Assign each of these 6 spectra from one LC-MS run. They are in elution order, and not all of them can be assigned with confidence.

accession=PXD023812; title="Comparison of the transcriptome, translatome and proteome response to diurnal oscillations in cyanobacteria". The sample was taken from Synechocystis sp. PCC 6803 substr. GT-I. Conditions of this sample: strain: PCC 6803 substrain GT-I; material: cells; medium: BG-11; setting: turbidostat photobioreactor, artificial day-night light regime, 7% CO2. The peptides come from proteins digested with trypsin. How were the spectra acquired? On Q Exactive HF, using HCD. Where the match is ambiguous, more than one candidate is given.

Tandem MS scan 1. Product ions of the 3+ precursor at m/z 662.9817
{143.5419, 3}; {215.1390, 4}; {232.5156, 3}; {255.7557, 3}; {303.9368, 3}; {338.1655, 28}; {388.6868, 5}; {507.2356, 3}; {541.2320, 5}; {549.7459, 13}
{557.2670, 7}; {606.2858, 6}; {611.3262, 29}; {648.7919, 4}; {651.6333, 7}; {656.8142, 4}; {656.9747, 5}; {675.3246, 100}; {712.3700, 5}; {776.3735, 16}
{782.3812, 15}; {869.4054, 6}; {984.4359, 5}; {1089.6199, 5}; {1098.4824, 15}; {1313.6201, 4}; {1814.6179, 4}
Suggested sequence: LGDRDPQSN[Deamidated]NLTPAAM[Oxidation]NR, likely / LGDRDPQSNN[Deamidated]LTPAAM[Oxidation]NR, unlikely
Source protein: Exopolyphosphatase (ppx, P74663); Position in protein: 50-67
Peak annotations, taking the likeliest candidate:
215.1390,int(LT)
338.1655,y6++
388.6868,y7++
507.2356,y4
541.2320,b10-NH3++
549.7459,b10++
557.2670,b5
606.2858,b11++
611.3262,y6-CH4SO
656.8142,b12++
656.9747,prec-H2O+++
675.3246,y6
712.3700,y7-CH4SO
776.3735,y7
782.3812,b7
869.4054,b8
984.4359,b9
1098.4824,b10

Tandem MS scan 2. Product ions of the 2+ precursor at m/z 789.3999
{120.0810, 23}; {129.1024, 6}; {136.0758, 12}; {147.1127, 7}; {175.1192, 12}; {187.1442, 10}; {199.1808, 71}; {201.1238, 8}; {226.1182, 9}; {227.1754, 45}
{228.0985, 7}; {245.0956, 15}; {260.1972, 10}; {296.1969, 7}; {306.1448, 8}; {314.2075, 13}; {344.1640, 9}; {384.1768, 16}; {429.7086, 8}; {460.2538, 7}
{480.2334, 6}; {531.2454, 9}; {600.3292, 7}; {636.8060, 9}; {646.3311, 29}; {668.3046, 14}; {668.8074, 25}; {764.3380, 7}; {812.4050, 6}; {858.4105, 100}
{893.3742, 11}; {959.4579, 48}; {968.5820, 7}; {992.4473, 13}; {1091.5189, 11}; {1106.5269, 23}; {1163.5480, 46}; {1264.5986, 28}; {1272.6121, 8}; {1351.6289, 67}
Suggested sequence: ILSTGFTPDWS[Formyl]LGR, probable
Calculated mass: 1576.7886 Da; Source protein: HrEpiB (sll0576, P74729); Position in protein: 279-292
Peak annotations:
120.0810,Imm-F
175.1192,y1
199.1808,a2
201.1238,int(LS)
227.1754,b2
296.1969,b3-H2O
306.1448,int(TGF)
314.2075,b3
429.7086,y7++
460.2538,y4
480.2334,y8++
646.3311,y5
858.4105,y7
959.4579,y8
1106.5269,y9
1163.5480,y10
1264.5986,y11
1351.6289,y12

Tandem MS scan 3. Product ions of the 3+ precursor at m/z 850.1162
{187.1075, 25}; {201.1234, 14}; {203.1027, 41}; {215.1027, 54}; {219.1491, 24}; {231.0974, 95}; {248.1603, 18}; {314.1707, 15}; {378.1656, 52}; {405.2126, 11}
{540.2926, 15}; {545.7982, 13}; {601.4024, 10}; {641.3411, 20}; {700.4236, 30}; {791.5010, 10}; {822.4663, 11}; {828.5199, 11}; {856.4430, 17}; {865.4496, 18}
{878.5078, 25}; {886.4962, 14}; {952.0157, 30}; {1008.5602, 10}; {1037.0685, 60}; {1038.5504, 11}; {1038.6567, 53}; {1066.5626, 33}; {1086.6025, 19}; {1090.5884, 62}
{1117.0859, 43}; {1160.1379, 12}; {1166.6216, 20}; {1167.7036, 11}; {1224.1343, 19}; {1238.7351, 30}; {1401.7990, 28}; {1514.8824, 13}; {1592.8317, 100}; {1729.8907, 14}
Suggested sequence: VDVTGFVVHPEYLPDNYLLISR picked at isotope +2, probable
Calculated mass: 2545.3217 Da; Source protein: Slr1177 protein (slr1177, P74704); Position in protein: 181-202
Peak annotations:
187.1075,a2
201.1234,int(VT)
215.1027,b2
314.1707,b3
405.2126,int(VTGF)
545.7982,y9++
601.4024,y5
856.4430,y14-H2O++
865.4496,y14++
878.5078,y7
1066.5626,y18++
1090.5884,y9
1117.0859,y19++
1166.6216,y20++
1224.1343,y21++
1592.8317,y13
1729.8907,y14

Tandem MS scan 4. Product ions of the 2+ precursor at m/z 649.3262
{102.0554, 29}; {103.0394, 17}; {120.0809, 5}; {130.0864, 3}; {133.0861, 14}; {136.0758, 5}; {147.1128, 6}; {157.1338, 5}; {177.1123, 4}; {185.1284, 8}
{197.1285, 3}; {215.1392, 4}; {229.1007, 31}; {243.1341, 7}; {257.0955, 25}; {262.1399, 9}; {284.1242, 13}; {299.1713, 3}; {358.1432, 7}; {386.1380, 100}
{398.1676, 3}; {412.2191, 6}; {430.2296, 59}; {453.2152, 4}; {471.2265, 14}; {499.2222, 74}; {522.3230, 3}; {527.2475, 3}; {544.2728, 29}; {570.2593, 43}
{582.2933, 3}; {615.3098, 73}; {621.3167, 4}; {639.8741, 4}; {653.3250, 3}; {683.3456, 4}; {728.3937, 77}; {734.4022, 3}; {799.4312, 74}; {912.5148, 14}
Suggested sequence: C[Pyro-carbamidomethyl]IELAIANPADK, likely
Peak annotations:
102.0554,Imm-E
130.0864,y1-NH3
147.1128,y1
157.1338,int(LA-CO)
185.1284,int(LA)
215.1392,int(IE-CO)
229.1007,a2
243.1341,int(IE)
257.0955,b2
262.1399,y2
284.1242,int(PAD)
299.1713,int(IAN)
358.1432,a3
386.1380,b3
398.1676,int(NPAD)
412.2191,y4-H2O
430.2296,y4
471.2265,a4
499.2222,b4
527.2475,y5-NH3
544.2728,y5
570.2593,b5
615.3098,y6
683.3456,b6
728.3937,y7
799.4312,y8
912.5148,y9

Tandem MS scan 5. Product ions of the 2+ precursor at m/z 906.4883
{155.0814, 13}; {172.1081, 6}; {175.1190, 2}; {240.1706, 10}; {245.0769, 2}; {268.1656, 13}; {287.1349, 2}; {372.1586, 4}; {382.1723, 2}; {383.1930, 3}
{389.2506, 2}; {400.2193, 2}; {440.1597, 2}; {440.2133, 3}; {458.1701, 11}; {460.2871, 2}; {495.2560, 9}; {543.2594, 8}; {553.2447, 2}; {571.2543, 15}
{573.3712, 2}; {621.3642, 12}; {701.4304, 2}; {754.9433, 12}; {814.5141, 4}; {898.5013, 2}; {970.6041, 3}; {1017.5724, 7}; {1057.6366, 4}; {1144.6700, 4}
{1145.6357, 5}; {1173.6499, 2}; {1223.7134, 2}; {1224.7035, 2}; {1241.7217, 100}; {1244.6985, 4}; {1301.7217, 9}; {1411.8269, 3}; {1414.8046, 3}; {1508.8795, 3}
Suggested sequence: N[Deamidated]GMPGIPSSGVLQIATIR, confident
Calculated mass: 1810.9611 Da; Source protein: Probable transcriptional regulator ycf27 (slr0947, P74314); Position in protein: 117-134
Peak annotations:
155.0814,int(PG)
175.1190,y1
268.1656,int(PGI)
389.2506,y3
440.1597,b5-H2O
458.1701,b5
460.2871,y4
543.2594,a6
553.2447,b6-H2O
571.2543,b6
573.3712,y5
621.3642,y12++
701.4304,y6
754.9433,y15++
814.5141,y7
970.6041,y9
1057.6366,y10
1144.6700,y11
1223.7134,y12-H2O
1224.7035,y12-NH3
1241.7217,y12
1411.8269,y14
1508.8795,y15

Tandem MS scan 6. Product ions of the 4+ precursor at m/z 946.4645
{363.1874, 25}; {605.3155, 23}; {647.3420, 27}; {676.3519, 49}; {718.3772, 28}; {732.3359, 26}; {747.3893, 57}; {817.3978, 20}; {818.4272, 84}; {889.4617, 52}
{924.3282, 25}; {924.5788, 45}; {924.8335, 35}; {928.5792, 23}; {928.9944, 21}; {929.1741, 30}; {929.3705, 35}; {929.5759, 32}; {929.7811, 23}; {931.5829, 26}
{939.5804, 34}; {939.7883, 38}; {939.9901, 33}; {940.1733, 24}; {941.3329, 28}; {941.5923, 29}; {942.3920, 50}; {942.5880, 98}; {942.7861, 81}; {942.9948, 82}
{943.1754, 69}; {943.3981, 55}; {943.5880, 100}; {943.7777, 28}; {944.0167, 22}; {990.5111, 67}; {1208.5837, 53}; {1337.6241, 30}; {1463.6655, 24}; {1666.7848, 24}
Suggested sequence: VAFTDLATDGGNTEALGVVANVTDLESMTAAAAEITDK picked at isotope +1, probable
Calculated mass: 3780.8251 Da; Source protein: Acetoacetyl-CoA reductase (phaB, P73826); Position in protein: 35-72
Peak annotations:
363.1874,y3
605.3155,y5
647.3420,b6
676.3519,y6
718.3772,b7
747.3893,y7
818.4272,y8
889.4617,y9
990.5111,y10
1208.5837,y12
1337.6241,y13
1463.6655,b15
1666.7848,y16